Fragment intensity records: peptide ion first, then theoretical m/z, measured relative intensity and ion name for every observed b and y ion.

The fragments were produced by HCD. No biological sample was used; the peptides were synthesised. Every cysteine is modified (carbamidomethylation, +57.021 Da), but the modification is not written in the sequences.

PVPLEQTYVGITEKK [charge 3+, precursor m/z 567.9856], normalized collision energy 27
147.113 = 8 [y(1)]
197.128 = 180 [b(2)]
275.208 = 28 [y(2)]
309.695 = 2 [y(5)++]
338.205 = 10 [y(6)++]
387.740 = 24 [y(7)++]
404.250 = 3 [y(3)]
407.265 = 4 [b(4)]
469.271 = 4 [y(8)++]
505.298 = 36 [y(4)]
519.795 = 9 [y(9)++]
536.308 = 13 [b(5)]
618.382 = 14 [y(5)]
648.346 = 33 [y(11)++]
664.366 = 15 [b(6)]
675.404 = 144 [y(6)]
704.888 = 44 [y(12)++]
753.414 = 999 [y(13)++]
765.414 = 31 [b(7)]
774.472 = 79 [y(7)]
802.948 = 23 [y(14)++]
928.477 = 20 [b(8)]
937.535 = 39 [y(8)]
1038.583 = 28 [y(9)]
1166.642 = 16 [y(10)]
1295.684 = 25 [y(11)]

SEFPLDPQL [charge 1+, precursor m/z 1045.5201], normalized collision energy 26
217.082 = 27 [b(2)]
260.160 = 37 [y(2)]
357.213 = 999 [y(3)]
364.150 = 47 [b(3)]
461.203 = 38 [b(4)]
472.240 = 183 [y(4)]
574.287 = 27 [b(5)]
682.377 = 666 [y(6)]
689.314 = 204 [b(6)]
786.367 = 19 [b(7)]
829.445 = 212 [y(7)]
914.425 = 77 [b(8)]

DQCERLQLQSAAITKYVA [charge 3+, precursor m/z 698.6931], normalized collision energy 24
189.123 = 419 [y(2)]
244.093 = 249 [b(2)]
404.123 = 88 [b(3)]
465.709 = 289 [b(7)++]
480.282 = 119 [y(4)]
522.251 = 347 [b(8)++]
581.329 = 305 [y(5)]
586.280 = 404 [b(9)++]
629.796 = 360 [b(10)++]
665.314 = 196 [b(11)++]
694.413 = 300 [y(6)]
700.833 = 426 [b(12)++]
757.375 = 201 [b(13)++]
765.451 = 479 [y(7)]
807.899 = 211 [b(14)++]
836.488 = 146 [y(8)]
871.946 = 224 [b(15)++]
923.520 = 315 [y(9)]
925.993 = 240 [y(16)++]
930.410 = 222 [b(7)]
953.478 = 999 [b(16)++]
1003.012 = 194 [b(17)++]
1043.494 = 206 [b(8)]

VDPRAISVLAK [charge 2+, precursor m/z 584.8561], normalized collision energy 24
147.113 = 12 [y(1)]
218.150 = 11 [y(2)]
331.234 = 3 [y(3)]
419.743 = 1 [b(8)++]
476.285 = 3 [b(9)++]
477.808 = 999 [y(9)++]
838.478 = 6 [b(8)]
951.562 = 7 [b(9)]
1022.599 = 7 [b(10)]

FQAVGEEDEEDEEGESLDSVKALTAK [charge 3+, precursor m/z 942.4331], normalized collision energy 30
147.113 = 55 [y(1)]
218.150 = 83 [y(2)]
276.134 = 999 [b(2)]
319.198 = 182 [y(3)]
347.171 = 940 [b(3)]
432.282 = 106 [y(4)]
446.240 = 111 [b(4)]
503.319 = 134 [y(5)]
566.832 = 61 [y(11)++]
631.414 = 129 [y(6)]
632.304 = 23 [b(6)]
659.864 = 29 [y(13)++]
724.386 = 23 [y(14)++]
817.514 = 154 [y(8)]
846.420 = 57 [y(16)++]
910.942 = 101 [y(17)++]
932.541 = 147 [y(9)]
975.463 = 90 [y(18)++]
1032.976 = 132 [y(19)++]
1097.498 = 167 [y(20)++]
1132.657 = 188 [y(11)]
1162.019 = 84 [y(21)++]
1190.530 = 534 [y(22)++]
1240.064 = 300 [y(23)++]
1261.700 = 22 [y(12)]
1275.583 = 352 [y(24)++]
1318.721 = 201 [y(13)]
1447.764 = 56 [y(14)]
1576.807 = 29 [y(15)]
1691.833 = 22 [y(16)]

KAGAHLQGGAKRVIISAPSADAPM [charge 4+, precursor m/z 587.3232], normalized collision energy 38
110.071 = 24 [H immonium]
150.058 = 36 [y(1)]
200.139 = 5 [b(2)]
233.132 = 4 [b(5)++]
247.111 = 999 [y(2)]
257.161 = 3 [b(3)]
289.674 = 3 [b(6)++]
318.148 = 25 [y(3)]
328.198 = 15 [b(4)]
353.703 = 14 [b(7)++]
382.214 = 5 [b(8)++]
410.725 = 4 [b(9)++]
425.586 = 3 [b(13)+++]
446.243 = 4 [b(10)++]
463.281 = 7 [b(14)+++]
465.257 = 52 [b(5)]
500.976 = 8 [b(15)+++]
510.291 = 11 [b(11)++]
529.986 = 18 [b(16)+++]
553.665 = 89 [b(17)+++]
578.341 = 44 [b(6)]
586.016 = 27 [b(18)+++]
588.341 = 16 [b(12)++]
615.027 = 24 [b(19)+++]
637.876 = 20 [b(13)++]
677.048 = 16 [b(21)+++]
694.418 = 56 [b(14)++]
706.399 = 24 [b(7)]
750.960 = 62 [b(15)++]
794.476 = 75 [b(16)++]
829.994 = 343 [b(17)++]
878.521 = 7 [b(18)++]
891.480 = 7 [b(10)]
922.037 = 26 [b(19)++]
957.555 = 13 [b(20)++]
1015.069 = 57 [b(21)++]

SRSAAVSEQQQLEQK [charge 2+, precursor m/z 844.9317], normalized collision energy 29
147.113 = 293 [y(1)]
244.140 = 153 [b(2)]
275.171 = 781 [y(2)]
331.172 = 35 [b(3)]
402.210 = 88 [b(4)]
404.214 = 364 [y(3)]
473.247 = 225 [b(5)]
517.298 = 394 [y(4)]
522.757 = 105 [b(10)++]
572.315 = 912 [b(6)]
586.786 = 246 [b(11)++]
643.328 = 205 [b(12)++]
645.357 = 140 [y(5)]
659.347 = 169 [b(7)]
707.850 = 169 [b(13)++]
771.879 = 204 [b(14)++]
773.415 = 164 [y(6)]
788.390 = 546 [b(8)]
801.416 = 30 [y(14)++]
901.474 = 209 [y(7)]
916.448 = 424 [b(9)]
1030.516 = 111 [y(8)]
1044.507 = 414 [b(10)]
1117.548 = 430 [y(9)]
1172.565 = 515 [b(11)]
1216.617 = 119 [y(10)]
1285.650 = 657 [b(12)]
1287.654 = 47 [y(11)]
1358.691 = 42 [y(12)]
1414.692 = 999 [b(13)]
1445.723 = 97 [y(13)]
1542.751 = 199 [b(14)]

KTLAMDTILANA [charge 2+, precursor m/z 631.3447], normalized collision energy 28
204.098 = 703 [y(2)]
230.150 = 16 [b(2)]
275.135 = 246 [y(3)]
343.234 = 37 [b(3)]
381.197 = 34 [b(7)++]
388.219 = 111 [y(4)]
414.271 = 92 [b(4)]
437.739 = 103 [b(8)++]
494.281 = 235 [b(9)++]
501.303 = 13 [y(5)]
529.799 = 100 [b(10)++]
545.312 = 149 [b(5)]
586.821 = 29 [b(11)++]
602.351 = 9 [y(6)]
660.339 = 73 [b(6)]
717.378 = 13 [y(7)]
761.386 = 250 [b(7)]
848.418 = 6 [y(8)]
874.470 = 999 [b(8)]
987.554 = 558 [b(9)]
1032.539 = 6 [y(10)]
1058.591 = 476 [b(10)]
1172.634 = 7 [b(11)]

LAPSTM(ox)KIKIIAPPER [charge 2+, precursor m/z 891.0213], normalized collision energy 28
175.119 = 80 [y(1)]
498.267 = 203 [y(4)]
569.304 = 106 [y(5)]
682.388 = 77 [y(6)]
706.918 = 21 [y(12)++]
795.472 = 104 [y(7)]
798.961 = 999 [y(14)++]
834.479 = 78 [y(15)++]
858.475 = 66 [b(8)]
923.567 = 148 [y(8)]
1036.651 = 109 [y(9)]
1099.654 = 33 [b(10)]
1164.746 = 59 [y(10)]
1212.738 = 30 [b(11)]
1283.776 = 61 [b(12)]

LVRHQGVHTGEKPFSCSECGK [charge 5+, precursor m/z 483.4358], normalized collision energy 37
147.113 = 327 [y(1)]
204.134 = 474 [y(2)]
213.160 = 58 [b(2)]
253.664 = 126 [b(4)++]
309.847 = 57 [b(8)+++]
317.693 = 74 [b(5)++]
346.204 = 282 [b(6)++]
364.165 = 999 [y(3)]
369.261 = 222 [b(3)]
395.738 = 145 [b(7)++]
464.267 = 150 [b(8)++]
493.208 = 238 [y(4)]
506.320 = 198 [b(4)]
536.215 = 77 [y(9)++]
543.302 = 139 [b(10)++]
580.240 = 572 [y(5)]
607.823 = 389 [b(11)++]
634.378 = 84 [b(5)]
671.871 = 114 [b(12)++]
691.400 = 133 [b(6)]
693.295 = 94 [y(12)++]
740.270 = 256 [y(6)]
790.468 = 444 [b(7)]
827.302 = 283 [y(7)]
974.371 = 85 [y(8)]
1071.423 = 188 [y(9)]

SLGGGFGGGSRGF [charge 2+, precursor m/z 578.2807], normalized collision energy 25
166.086 = 24 [y(1)]
201.123 = 785 [b(2)]
223.108 = 43 [y(2)]
258.145 = 203 [b(3)]
315.166 = 102 [b(4)]
372.188 = 97 [b(5)]
379.209 = 32 [y(3)]
392.690 = 96 [y(8)++]
421.201 = 55 [y(9)++]
449.712 = 48 [y(10)++]
466.241 = 49 [y(4)]
467.230 = 40 [b(11)++]
478.223 = 709 [y(11)++]
495.741 = 23 [b(12)++]
519.256 = 120 [b(6)]
523.262 = 120 [y(5)]
534.765 = 148 [y(12)++]
576.278 = 25 [b(7)]
580.284 = 311 [y(6)]
633.299 = 10 [b(8)]
637.305 = 999 [y(7)]
690.321 = 5 [b(9)]
777.353 = 3 [b(10)]
784.374 = 188 [y(8)]
841.395 = 158 [y(9)]
898.417 = 167 [y(10)]
933.454 = 13 [b(11)]
955.438 = 916 [y(11)]
990.475 = 5 [b(12)]
1068.522 = 2 [y(12)]